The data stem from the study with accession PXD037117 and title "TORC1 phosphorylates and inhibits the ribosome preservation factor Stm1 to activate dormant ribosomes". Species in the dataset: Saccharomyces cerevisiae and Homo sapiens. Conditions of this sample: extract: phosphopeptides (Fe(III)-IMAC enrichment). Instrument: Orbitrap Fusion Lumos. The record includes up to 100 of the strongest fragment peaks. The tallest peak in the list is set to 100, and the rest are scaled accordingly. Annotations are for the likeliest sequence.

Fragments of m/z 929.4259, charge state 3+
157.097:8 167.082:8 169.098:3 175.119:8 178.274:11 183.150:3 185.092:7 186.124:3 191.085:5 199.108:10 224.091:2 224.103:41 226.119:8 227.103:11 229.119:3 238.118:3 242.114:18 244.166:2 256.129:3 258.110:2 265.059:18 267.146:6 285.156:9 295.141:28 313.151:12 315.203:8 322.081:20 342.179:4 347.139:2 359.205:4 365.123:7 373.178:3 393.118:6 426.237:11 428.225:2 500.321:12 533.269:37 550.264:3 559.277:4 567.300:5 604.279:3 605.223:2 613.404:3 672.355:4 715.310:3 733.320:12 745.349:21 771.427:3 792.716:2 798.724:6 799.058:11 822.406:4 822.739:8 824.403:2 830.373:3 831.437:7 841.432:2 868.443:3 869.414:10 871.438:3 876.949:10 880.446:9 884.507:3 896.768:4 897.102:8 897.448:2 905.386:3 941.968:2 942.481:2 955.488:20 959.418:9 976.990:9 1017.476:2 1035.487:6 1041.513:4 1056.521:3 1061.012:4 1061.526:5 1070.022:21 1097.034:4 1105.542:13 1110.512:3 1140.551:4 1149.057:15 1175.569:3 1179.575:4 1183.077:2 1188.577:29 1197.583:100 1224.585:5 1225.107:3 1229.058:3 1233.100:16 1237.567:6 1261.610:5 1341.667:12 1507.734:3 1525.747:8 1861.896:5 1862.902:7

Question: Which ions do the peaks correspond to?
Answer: 175.12 is y1 +R, 359.21 is y3 +PS, 533.27 is y5 +SS, 745.35 is y7 +PD, 373.18 is y7++, 955.49 is y9 +PL, 1341.67 is y13, 1525.75 is y15 +PS, 841.43 is y16++ +R, 876.95 is y17++ +A, 976.99 is y19++ +AE, 1041.51 is y20++ +E, 1105.54 is y22++ +AG, 1149.06 is y23++ +S, 1197.58 is y24++ +P, 1233.10 is y25++ +A, 822.41 is y25+++, 1261.61 is y26++ +G, 265.06 is b2 +S[Phospho]P, 322.08 is b3 +G, 393.12 is b4 +A, 342.18 is y3-NH3, 428.23 is y4-H2O, 1140.55 is y11-NH3, 1507.73 is y15-H2O, 868.44 is y17-NH3++, 1097.03 is y22-NH3++, 1188.58 is y24-H2O++, 1224.59 is y25-NH3++, 167.08 is b2-H3PO4, 224.10 is b3-H3PO4, 295.14 is b4-H3PO4, 550.26 is b7-H3PO4, 365.12 is a4, 896.77 is precursor-H3PO4+++, 157.10 is internal PS-CO, 169.10 is internal AP, 185.09 is internal PS, 199.11 is internal TP, 226.12 is internal PGA, 238.12 is internal APS-H2O, 256.13 is internal APS, 258.11 is internal AGE, 313.15 is internal GAPS, 822.74 is y25+++ isotope, 897.10 is precursor-H3PO4+++ isotope, 897.45 is precursor-H3PO4+++ 2nd isotope, 1225.11 is y25-NH3++ isotope

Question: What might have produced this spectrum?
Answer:
#1 S[Phospho]PGAPSAGEAEARPSPSTTPLPDSSPSR (secure, 99%)